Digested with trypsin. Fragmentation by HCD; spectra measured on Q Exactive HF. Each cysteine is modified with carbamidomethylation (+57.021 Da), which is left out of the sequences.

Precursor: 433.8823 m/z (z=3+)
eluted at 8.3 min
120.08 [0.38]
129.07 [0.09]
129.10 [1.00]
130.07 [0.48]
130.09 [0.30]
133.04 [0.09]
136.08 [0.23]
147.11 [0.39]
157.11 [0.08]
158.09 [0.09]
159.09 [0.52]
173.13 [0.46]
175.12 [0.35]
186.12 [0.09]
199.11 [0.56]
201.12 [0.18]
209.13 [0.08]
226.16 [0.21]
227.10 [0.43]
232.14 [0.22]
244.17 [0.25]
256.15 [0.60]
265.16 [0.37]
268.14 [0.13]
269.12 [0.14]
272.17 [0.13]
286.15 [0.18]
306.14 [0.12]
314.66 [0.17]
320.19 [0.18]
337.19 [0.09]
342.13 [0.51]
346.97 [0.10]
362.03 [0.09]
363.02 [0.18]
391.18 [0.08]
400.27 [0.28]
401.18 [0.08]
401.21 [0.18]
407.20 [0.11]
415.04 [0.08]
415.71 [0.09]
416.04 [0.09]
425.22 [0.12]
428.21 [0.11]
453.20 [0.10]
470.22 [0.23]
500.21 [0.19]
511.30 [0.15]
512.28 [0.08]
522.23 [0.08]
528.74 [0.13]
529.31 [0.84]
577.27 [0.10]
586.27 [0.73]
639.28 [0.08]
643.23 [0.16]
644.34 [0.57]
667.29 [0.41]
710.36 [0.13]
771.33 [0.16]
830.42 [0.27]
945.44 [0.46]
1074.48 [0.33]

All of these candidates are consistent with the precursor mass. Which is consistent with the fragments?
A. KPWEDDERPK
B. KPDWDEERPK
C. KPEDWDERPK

Choose C, KPEDWDERPK.

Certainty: 99%
Fragment annotation: y1-H2O 129.10 | y1-NH3 130.09 | y1 147.11 | imm. W 159.09 | b2-NH3 209.13 | b2 226.16 | b4-NH3++ 227.10 | y2 244.17 | y4-H2O++ 256.15 | y4++ 265.16 | internal-ER-H2O 268.14 | internal-ER 286.15 | b3-H2O 337.19 | internal-PED 342.13 | y9+++ 391.18 | y3 400.27 | internal-DER 401.18 | y6-NH3++ 407.20 | y6++ 415.71 | precursor-NH3+++ 428.21 | b4-NH3 453.20 | b4 470.22 | y4-H2O 511.30 | y4-NH3 512.28 | b8++ 528.74 | y4 529.31 | b9++ 577.27 | y9++ 586.27 | b5-NH3 639.28 | internal-PEDWD 643.23 | y5 644.34 | b6 771.33 | y6 830.42 | y7 945.44 | y8 1074.48